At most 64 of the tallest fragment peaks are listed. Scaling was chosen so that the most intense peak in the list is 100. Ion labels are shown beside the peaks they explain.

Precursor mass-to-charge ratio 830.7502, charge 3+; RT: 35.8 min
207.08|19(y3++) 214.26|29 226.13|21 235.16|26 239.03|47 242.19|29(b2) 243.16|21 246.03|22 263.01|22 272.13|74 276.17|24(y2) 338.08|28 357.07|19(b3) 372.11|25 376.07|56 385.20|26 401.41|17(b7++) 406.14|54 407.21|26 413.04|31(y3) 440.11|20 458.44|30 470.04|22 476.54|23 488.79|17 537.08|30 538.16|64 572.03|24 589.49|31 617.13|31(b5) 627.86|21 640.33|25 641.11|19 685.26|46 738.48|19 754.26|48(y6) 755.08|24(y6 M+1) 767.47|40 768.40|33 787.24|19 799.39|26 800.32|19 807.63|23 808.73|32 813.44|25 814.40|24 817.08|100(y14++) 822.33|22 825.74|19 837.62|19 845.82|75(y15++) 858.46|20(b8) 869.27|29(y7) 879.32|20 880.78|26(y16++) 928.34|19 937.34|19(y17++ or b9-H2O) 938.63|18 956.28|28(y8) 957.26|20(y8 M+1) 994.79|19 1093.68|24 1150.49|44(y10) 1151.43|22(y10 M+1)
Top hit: KIDFILAGPPC(+57.02)QGHSDLNNHTR - near certain
Mods: carbamidomethylation on C11
Precursor error: +2.2 ppm
Share of listed intensity explained: 33%
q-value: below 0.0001
From protein: Type II methyltransferase M1.BsuMI (ydiO, O34939)
Organism: Bacillus subtilis
Order taken from the database: K1-I2, F4-I5, P9-Q12, G13-H14, L17-N19, T21-R22

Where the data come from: In terms of species, the sample is from Bacillus subtilis subsp. subtilis NCIB 3610 = ATCC 6051 = DSM 10. Protease for the digest: trypsin. Fragmentation was done with HCD. Expect fragment mass errors of up to 0.5 m/z.